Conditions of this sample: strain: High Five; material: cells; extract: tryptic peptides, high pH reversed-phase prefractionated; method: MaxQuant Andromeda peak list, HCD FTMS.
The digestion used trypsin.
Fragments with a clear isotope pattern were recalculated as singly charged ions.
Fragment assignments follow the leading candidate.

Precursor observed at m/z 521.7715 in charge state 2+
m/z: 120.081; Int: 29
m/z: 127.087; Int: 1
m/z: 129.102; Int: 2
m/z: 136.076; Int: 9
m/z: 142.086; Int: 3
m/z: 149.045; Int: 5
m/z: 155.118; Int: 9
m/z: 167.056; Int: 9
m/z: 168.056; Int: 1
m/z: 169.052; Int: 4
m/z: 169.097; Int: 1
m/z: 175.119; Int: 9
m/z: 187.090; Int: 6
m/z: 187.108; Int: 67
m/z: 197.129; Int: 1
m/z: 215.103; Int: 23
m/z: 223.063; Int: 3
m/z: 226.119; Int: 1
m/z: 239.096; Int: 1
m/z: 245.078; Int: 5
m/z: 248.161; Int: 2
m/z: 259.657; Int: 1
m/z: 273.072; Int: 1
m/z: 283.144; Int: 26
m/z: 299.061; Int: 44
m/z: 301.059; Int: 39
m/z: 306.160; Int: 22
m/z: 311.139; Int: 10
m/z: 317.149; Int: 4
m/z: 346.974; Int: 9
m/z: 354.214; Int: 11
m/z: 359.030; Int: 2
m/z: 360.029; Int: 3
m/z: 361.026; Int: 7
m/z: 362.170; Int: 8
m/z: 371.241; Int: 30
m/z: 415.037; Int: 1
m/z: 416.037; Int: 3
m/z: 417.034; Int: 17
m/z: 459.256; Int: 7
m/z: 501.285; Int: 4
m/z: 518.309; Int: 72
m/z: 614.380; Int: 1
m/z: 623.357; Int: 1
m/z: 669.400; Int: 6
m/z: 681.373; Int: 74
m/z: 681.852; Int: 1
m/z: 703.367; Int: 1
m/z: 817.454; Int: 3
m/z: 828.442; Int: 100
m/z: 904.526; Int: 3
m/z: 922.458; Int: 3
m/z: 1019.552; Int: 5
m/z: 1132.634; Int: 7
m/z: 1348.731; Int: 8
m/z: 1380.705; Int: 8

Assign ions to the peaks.
175.119 y1, 371.241 y3, 518.309 y4, 259.657 y4++, 681.373 y5, 828.442 y6, 215.103 b2, 362.170 b3, 354.214 y3-NH3, 501.285 y4-NH3, 187.108 a2, 197.129 int PV, 283.144 int FY-CO, 311.139 int FY, 120.081 immonium F, 136.076 immonium Y

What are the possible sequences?
#1 DVFYFPVR (prob. 99%)